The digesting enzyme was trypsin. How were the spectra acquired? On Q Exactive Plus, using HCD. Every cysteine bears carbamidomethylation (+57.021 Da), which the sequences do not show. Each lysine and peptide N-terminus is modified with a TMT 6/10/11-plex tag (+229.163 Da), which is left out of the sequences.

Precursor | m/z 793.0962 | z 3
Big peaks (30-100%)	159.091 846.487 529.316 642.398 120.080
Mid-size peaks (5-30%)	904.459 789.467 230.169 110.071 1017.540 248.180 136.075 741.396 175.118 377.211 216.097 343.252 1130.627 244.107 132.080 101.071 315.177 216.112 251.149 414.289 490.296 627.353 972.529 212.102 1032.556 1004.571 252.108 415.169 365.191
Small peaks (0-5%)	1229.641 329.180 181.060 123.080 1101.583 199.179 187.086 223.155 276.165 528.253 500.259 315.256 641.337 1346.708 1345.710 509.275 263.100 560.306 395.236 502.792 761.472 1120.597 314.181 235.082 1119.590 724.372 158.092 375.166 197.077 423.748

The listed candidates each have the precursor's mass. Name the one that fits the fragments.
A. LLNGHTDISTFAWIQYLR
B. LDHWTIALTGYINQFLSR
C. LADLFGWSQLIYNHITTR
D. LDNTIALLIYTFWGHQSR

Answer: C, LADLFGWSQLIYNHITTR. Matches (b and y ions) = 3 for A, 2 for B, 20 for C and 2 for D.

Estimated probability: 99%
Annotation:
101.071 imm Q
110.071 imm H
120.080 imm F
136.075 imm Y
158.092 y1-NH3
159.091 imm W
175.118 y1
216.097 SQ internal
216.112 GW-CO internal
223.155 HI-CO internal
230.169 cleaved tag
244.107 GW internal
251.149 HI internal
252.108 NH internal
276.165 y2
314.181 y5²⁺
315.256 a1
329.180 SQL internal
343.252 b1
365.191 NHI internal
377.211 y3
414.289 b2
415.169 YNH internal
490.296 y4
509.275 y8²⁺
528.253 IYNH internal
529.316 b3
627.353 y5
642.398 b4
724.372 y6-NH3
741.396 y6
761.472 a5
789.467 b5
846.487 b6
904.459 y7
1004.571 a7
1017.540 y8
1032.556 b7
1101.583 b8-H2O
1119.590 b8
1120.597 b8 M+1
1130.627 y9
1229.641 b9-H2O
1345.710 y11
1346.708 y11 M+1